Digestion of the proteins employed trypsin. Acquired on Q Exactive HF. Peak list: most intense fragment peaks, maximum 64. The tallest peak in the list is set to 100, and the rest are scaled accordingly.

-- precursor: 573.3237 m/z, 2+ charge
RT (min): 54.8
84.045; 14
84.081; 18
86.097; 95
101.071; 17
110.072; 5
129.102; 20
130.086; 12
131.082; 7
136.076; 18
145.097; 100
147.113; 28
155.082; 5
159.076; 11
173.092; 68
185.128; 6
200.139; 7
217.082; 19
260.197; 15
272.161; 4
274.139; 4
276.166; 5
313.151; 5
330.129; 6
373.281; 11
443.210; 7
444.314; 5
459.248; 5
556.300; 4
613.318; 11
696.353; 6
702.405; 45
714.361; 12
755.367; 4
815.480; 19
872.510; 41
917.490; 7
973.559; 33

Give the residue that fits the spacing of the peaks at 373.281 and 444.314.
The residue mass of alanine (A) is 71.037, which matches the gap of 71.033.

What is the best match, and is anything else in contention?
1. TATGIEEALIK (confidence 99%)

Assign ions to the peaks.
84.045 -> imm. E-H2O | 84.081 -> imm. K-NH3 | 86.097 -> imm. L/I | 129.102 -> y1-H2O | 130.086 -> y1-NH3 | 131.082 -> internal TG-CO | 145.097 -> a2 | 147.113 -> y1 | 155.082 -> b2-H2O | 159.076 -> internal TG | 173.092 -> b2 | 185.128 -> internal AL | 260.197 -> y2 | 272.161 -> internal TGI | 274.139 -> b3 | 313.151 -> b4-H2O | 330.129 -> internal EEA | 373.281 -> y3 | 444.314 -> y4 | 702.405 -> y6 | 815.480 -> y7 | 872.510 -> y8 | 973.559 -> y9

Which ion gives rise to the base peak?
The peak at m/z 145.097 is a2: the first 2 residues (TA), charge 1+, minus CO.

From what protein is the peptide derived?
Methionine import ATP-binding protein MetN (metN, Q93DA2), residues 252 to 262.

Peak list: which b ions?
b2 and b3.

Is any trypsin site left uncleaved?
None.